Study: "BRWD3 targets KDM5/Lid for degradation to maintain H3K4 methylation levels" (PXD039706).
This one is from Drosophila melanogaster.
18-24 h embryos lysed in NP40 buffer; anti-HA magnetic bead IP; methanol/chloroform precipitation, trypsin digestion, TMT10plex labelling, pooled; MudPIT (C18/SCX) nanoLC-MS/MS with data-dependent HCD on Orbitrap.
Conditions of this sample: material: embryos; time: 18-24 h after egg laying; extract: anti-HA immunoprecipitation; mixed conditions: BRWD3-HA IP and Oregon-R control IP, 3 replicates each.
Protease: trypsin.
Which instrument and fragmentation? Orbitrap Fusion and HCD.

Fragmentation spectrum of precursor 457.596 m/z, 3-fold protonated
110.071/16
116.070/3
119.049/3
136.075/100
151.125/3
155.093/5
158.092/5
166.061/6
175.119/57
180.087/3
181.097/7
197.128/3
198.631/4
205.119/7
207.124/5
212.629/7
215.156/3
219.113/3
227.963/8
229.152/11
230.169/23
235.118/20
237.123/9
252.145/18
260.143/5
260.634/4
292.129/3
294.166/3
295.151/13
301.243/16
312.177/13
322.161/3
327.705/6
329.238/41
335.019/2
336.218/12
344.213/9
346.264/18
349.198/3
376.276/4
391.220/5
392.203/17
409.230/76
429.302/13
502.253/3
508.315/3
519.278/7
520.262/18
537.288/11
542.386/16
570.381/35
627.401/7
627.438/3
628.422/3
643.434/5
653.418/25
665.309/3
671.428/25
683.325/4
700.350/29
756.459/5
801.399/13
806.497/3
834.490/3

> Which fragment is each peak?
y(1)	175.119
y(2)	312.177
y(3)	409.230
y(3)++	205.119
y(4)	537.288
y(5)	700.350
y(6)	801.399
b(1)	329.238
b(3)	570.381
b(4)	671.428
b(5)	834.490
y(1)-NH3	158.092
y(2)-H2O	294.166
y(2)-NH3	295.151
y(3)-H2O	391.220
y(3)-NH3	392.203
y(4)-H2O	519.278
y(4)-NH3	520.262
y(4)-NH3++	260.634
y(5)-NH3	683.325
b(4)-H2O	653.418
a(1)	301.243
a(2)	429.302
a(3)	542.386
a(4)	643.434
a(5)	806.497
internal PH-CO	207.124
internal PH	235.118
internal YQ	292.129
immonium H	110.071
immonium Y	136.075
cleaved tag	230.169

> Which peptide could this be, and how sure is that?
[+229.1629]-VQITYQPHR (99%)

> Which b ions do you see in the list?
b1, b3, b4 and b5.

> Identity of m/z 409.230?
m/z 409.230, ion y(3), the last 3 residues (PHR), charge 1+.

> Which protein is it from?
Papilin (Ppn, Q868Z9), residues 2800 to 2808; it is shared, with other genes numbering 1.